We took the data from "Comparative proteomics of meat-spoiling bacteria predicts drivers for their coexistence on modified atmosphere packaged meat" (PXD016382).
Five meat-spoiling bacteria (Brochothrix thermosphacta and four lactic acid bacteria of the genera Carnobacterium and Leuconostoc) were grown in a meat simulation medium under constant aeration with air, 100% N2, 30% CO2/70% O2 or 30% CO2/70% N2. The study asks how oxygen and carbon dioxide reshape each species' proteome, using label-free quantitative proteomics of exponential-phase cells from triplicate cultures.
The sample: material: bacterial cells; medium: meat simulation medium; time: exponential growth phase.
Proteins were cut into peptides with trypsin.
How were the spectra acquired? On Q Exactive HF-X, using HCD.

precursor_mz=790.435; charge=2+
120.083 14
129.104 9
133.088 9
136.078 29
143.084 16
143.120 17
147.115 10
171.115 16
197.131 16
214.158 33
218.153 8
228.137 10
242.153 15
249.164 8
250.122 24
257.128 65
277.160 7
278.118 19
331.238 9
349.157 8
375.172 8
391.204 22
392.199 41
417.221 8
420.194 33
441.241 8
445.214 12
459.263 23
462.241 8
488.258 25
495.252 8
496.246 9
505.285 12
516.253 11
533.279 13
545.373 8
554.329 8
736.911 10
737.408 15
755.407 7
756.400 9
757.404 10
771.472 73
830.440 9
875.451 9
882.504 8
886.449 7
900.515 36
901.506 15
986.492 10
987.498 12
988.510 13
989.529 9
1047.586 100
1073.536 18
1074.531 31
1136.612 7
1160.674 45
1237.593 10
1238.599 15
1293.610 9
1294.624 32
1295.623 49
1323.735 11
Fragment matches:
mz,ion
120.083,immonium F
129.104,y1-H2O
136.078,immonium Y
143.084,b2
147.115,y1
218.153,y2
249.164,internal YL-CO
250.122,internal NY-CO
257.128,b3
277.160,internal YL
278.118,internal NY
331.238,y3
349.157,internal ANY
391.204,internal NYL
392.199,a4
420.194,b4
441.241,internal PETL
462.241,internal ANYL
505.285,a5
516.253,b5-NH3
533.279,b5
545.373,y5
554.329,internal PETLL
771.472,y7
882.504,y8-H2O
900.515,y8
1047.586,y9
1160.674,y10
1323.735,y11
Assignment: AANYLFEPETLLAK
Assignment confidence: high, 99%
PTMs: none; Molecular formula: C74H114N16O22; Matched intensity: 56%; Observed mass: 1578.855 Da; Order not shown by the fragments: P8-E9, T10-L11